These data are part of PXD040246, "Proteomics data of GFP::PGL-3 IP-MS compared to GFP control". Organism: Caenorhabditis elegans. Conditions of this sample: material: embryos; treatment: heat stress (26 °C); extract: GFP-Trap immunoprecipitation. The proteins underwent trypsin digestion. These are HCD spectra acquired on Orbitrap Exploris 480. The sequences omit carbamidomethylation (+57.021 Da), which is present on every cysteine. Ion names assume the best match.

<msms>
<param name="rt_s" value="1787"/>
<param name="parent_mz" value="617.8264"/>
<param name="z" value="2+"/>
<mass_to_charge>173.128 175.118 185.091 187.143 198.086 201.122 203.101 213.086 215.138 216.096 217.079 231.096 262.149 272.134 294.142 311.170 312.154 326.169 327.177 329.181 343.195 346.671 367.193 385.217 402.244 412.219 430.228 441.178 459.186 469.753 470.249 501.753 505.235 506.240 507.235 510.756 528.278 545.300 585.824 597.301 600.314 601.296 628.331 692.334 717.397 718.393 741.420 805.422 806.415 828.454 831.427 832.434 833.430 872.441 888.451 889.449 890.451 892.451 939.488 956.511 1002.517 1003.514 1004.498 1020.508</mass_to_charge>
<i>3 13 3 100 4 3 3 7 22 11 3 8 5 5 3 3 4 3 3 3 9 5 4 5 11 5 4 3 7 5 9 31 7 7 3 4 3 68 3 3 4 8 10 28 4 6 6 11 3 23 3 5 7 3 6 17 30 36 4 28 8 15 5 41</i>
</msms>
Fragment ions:
a2: 187.14
y5: 545.30
y9: 1020.51
y8: 892.45
y9-H2O++: 501.75
y6: 692.33
y9-CH4SO: 956.51
y8-CH4SO: 828.45
b2: 215.14
y1: 175.12
y7: 805.42
internal-QS: 216.10
b3: 343.20
y7-CH4SO: 741.42
y6++: 346.67
b4-H2O: 412.22
internal-QS-H2O: 198.09
b4: 430.23
y9++: 510.76
precursor-CH4SO++: 585.82
b3-NH3: 326.17
internal-SL-CO: 173.13
internal-PS: 185.09
internal-IQS: 329.18
internal-SL: 201.12
y5-NH3: 528.28
internal-IQS-H2O: 311.17
ID: TIQSLM[+15.9949]PSSVR, probability 99%
Molecular formula: C51H91N15O18S; Calculated mass: 1233.6387 Da; Intensity explained: 66%; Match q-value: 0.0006; Observed mass: 1233.638 Da